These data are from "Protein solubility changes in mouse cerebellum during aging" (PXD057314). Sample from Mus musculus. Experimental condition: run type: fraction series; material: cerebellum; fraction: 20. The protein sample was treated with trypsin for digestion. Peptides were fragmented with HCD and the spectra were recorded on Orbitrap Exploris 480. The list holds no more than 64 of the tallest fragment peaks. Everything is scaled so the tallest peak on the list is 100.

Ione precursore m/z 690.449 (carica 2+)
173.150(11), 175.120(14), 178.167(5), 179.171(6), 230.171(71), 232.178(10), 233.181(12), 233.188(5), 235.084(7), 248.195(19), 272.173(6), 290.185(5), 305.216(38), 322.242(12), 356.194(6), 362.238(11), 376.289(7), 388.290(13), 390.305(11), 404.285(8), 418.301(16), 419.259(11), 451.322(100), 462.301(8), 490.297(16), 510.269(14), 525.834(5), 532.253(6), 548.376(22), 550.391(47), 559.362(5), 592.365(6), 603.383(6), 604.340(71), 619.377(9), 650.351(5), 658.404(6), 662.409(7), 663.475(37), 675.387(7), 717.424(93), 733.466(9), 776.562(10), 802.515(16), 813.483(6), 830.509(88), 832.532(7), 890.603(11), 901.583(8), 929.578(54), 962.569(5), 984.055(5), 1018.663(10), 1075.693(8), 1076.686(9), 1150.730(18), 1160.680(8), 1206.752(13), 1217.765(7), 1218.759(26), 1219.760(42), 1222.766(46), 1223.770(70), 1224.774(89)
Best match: [TMTpro]-GGANLLVK[TMTpro] (confidence 99%)
Formula: C50[13C]14H112N12[15N]4O16; Monoisotopic mass: 1378.8793 Da; Intensity explained: 48%; Cleavages seen: 7 of 7; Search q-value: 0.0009; Organism: Mus musculus; Measured neutral mass: 1378.883 Da
Peak assignments: 451.322 -> y1; 717.424 -> b5; 830.509 -> b6; 604.340 -> b4; 929.578 -> b7; 550.391 -> y2; 305.216 -> intact tag; 663.475 -> y3; 490.297 -> b3; 802.515 -> a6; 419.259 -> b2; 362.238 -> b1; 890.603 -> y5; 776.562 -> y4; 1018.663 -> y7; 901.583 -> a7; 462.301 -> a3; 356.194 -> GANL internal; 813.483 -> b6-NH3